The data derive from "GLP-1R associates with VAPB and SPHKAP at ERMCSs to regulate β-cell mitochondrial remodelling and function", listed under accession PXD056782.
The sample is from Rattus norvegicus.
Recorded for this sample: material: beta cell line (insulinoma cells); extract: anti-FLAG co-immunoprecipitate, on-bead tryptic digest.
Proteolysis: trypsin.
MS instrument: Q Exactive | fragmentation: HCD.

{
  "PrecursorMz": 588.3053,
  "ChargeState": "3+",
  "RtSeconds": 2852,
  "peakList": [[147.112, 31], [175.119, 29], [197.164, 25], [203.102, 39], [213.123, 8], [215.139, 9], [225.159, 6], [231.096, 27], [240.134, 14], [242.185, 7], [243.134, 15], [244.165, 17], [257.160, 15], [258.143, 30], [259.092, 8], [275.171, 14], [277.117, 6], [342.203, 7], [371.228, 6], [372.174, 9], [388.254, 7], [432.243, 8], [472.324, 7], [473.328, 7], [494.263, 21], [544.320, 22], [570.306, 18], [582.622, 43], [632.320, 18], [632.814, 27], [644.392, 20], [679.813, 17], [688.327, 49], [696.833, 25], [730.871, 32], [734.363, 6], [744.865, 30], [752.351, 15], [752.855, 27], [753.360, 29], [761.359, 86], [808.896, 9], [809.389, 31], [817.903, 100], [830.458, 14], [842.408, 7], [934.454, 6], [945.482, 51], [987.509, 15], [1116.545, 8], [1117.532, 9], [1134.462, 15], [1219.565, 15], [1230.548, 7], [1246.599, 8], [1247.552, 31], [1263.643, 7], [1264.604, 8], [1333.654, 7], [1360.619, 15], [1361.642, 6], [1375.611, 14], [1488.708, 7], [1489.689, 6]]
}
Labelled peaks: y1 (147.112), y2 (275.171), y3 (388.254), y8 (987.509), y8 2+ (494.263), y9 (1116.545), y10 (1263.643), y10 2+ (632.320), y11 2+ (696.833), y12 2+ (761.359), y13 2+ (817.903), b2 (242.185), b3 (371.228), b11 2+ (688.327), b12 (1488.708), b12 2+ (744.865), b13 2+ (808.896), y2-H2O (257.160), y2-NH3 (258.143), y10-NH3 (1246.599), y12-H2O 2+ (752.351), y12-NH3 2+ (752.855), y13-NH3 2+ (809.389), b2-NH3 (225.159), b10-NH3 (1230.548), b11-NH3 2+ (679.813), parent-NH3 3+ (582.622), int. LE-CO (215.139), int. EE-CO (231.096), int. LE (243.134), int. EE (259.092), int. EF (277.117), int. LEE (372.174), y12-NH3 2+ M+1 (753.360)
Best candidate: KLEEFEGEREQLQK
Est. probability: 99%
Modifications: none
Monoisotopic mass: 1761.8897 Da
Explained intensity: 60%
Bonds covered: 9 of 13
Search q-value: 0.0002
Protein match: Golgin A3 (Golga3, D3ZLD5)
Location: 669-682
Organism: Rattus norvegicus